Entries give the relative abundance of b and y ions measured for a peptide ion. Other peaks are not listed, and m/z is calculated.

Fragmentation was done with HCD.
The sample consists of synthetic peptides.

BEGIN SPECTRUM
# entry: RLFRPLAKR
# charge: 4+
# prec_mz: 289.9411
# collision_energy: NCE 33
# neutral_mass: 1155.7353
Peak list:
175.119 1.000 (y_1)
287.185 0.910 (b_4^2)
303.214 0.490 (y_2)
335.711 0.470 (b_5^2)
374.251 0.420 (y_3)
417.261 0.280 (b_3)
270.192 0.240 (b_2)
487.335 0.130 (y_4)
584.388 0.110 (y_5)
392.253 0.090 (b_6^2)
444.282 0.080 (y_7^2)
573.362 0.050 (b_4)
670.415 0.050 (b_5)
292.698 0.040 (y_5^2)
370.748 0.040 (y_6^2)
187.629 0.020 (y_3^2)
500.824 0.010 (y_8^2)
END SPECTRUM

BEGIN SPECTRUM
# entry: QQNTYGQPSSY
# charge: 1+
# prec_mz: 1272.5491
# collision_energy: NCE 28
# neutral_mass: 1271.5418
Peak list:
453.198 1.000 (y_4)
820.358 0.480 (b_7)
692.300 0.230 (b_6)
635.278 0.180 (b_5)
472.215 0.140 (b_4)
257.124 0.130 (b_2)
581.257 0.130 (y_5)
801.341 0.130 (y_7)
371.167 0.080 (b_3)
902.389 0.080 (y_8)
269.113 0.050 (y_2)
638.278 0.050 (y_6)
1016.432 0.050 (y_9)
356.145 0.040 (y_3)
1004.443 0.040 (b_9)
1091.475 0.040 (b_10)
917.411 0.020 (b_8)
END SPECTRUM

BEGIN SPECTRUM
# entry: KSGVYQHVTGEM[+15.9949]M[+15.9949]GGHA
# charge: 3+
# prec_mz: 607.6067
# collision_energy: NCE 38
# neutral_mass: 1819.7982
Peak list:
227.114 1.000 (y_2)
663.346 1.000 (b_6)
400.706 0.979 (b_7^2)
800.405 0.771 (b_7)
341.157 0.500 (y_4)
922.339 0.417 (y_9)
284.135 0.271 (y_3)
488.192 0.229 (y_5)
821.292 0.208 (y_8)
535.287 0.188 (b_5)
216.134 0.167 (b_2)
372.224 0.146 (b_4)
450.240 0.146 (b_8^2)
579.737 0.125 (y_11^2)
635.228 0.125 (y_6)
1021.408 0.125 (y_10)
593.796 0.104 (b_11^2)
500.764 0.083 (b_9^2)
529.275 0.083 (b_10^2)
1158.467 0.083 (y_11)
725.298 0.062 (y_13^2)
846.859 0.062 (y_16^2)
137.081 0.042 (b_3^2)
273.156 0.042 (b_3)
332.177 0.042 (b_6^2)
461.673 0.042 (y_9^2)
899.473 0.042 (b_8)
END SPECTRUM

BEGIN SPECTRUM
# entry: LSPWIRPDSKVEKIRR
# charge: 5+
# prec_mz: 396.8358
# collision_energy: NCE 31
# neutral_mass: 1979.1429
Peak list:
561.665 1.000 (y_13^3)
499.639 0.450 (y_12^3)
400.759 0.180 (y_6^2)
175.119 0.120 (y_1)
339.217 0.110 (y_8^3)
508.322 0.110 (y_8^2)
286.703 0.090 (y_4^2)
614.362 0.080 (y_10^2)
201.123 0.070 (b_2)
594.016 0.070 (y_14^3)
351.224 0.060 (y_5^2)
461.944 0.050 (y_11^3)
444.304 0.020 (y_3)
464.806 0.020 (y_7^2)
550.651 0.020 (b_14^3)
572.399 0.010 (y_4)
701.442 0.010 (y_5)
END SPECTRUM

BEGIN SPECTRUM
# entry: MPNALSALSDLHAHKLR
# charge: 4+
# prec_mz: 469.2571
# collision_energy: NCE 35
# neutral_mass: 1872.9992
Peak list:
538.802 1.000 (y_9^2)
624.394 0.460 (y_5)
175.119 0.380 (y_1)
437.772 0.380 (y_7^2)
381.230 0.370 (y_6^2)
595.344 0.370 (y_10^2)
414.181 0.340 (b_4)
553.357 0.310 (y_4)
495.286 0.210 (y_8^2)
761.453 0.170 (y_6)
674.378 0.150 (y_12^2)
288.203 0.140 (y_2)
630.862 0.140 (y_11^2)
343.143 0.120 (b_3)
416.298 0.120 (y_3)
527.265 0.090 (b_5)
614.297 0.060 (b_6)
685.334 0.060 (b_7)
1076.596 0.060 (y_9)
359.537 0.040 (y_9^3)
397.232 0.040 (y_10^3)
874.537 0.040 (y_7)
229.101 0.030 (b_2)
989.564 0.030 (y_8)
277.182 0.020 (y_4^2)
312.701 0.020 (y_5^2)
766.439 0.020 (y_14^2)
567.303 0.010 (b_16^3)
730.920 0.010 (y_13^2)
END SPECTRUM